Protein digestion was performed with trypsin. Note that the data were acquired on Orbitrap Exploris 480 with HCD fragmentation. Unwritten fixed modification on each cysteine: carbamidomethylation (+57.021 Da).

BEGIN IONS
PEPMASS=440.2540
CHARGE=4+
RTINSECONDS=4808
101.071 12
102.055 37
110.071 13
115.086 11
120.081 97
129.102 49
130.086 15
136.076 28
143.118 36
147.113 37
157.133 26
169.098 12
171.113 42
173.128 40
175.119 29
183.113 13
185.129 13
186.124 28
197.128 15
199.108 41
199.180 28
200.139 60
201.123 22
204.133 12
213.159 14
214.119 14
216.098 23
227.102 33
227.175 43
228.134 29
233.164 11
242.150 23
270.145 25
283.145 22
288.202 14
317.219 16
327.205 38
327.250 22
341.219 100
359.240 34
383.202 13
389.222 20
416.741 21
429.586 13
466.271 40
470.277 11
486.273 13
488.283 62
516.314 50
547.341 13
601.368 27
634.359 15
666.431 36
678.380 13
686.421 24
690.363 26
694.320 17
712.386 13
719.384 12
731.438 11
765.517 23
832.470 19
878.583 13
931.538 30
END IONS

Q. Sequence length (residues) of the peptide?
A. 15 residues in total.

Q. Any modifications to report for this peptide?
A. None.

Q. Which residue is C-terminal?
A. Arginine, R.

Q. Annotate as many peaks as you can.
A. 175.119 [y1 +R] | 288.202 [y2 +I] | 359.240 [y3 +A] | 488.283 [y4 +E] | 601.368 [y5 +I] | 634.359 [y11^2+] | 719.384 [b6] | 832.470 [b7 +I] | 416.741 [b7^2+] | 931.538 [b8 +V] | 466.271 [b8^2+] | 470.277 [y4-H2O] | 101.071 [Q immonium] | 102.055 [E immonium] | 110.071 [H immonium]

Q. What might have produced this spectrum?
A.
- KHQPDIIVPEIEAIR - 99%

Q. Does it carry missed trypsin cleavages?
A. 1 altogether: after K1.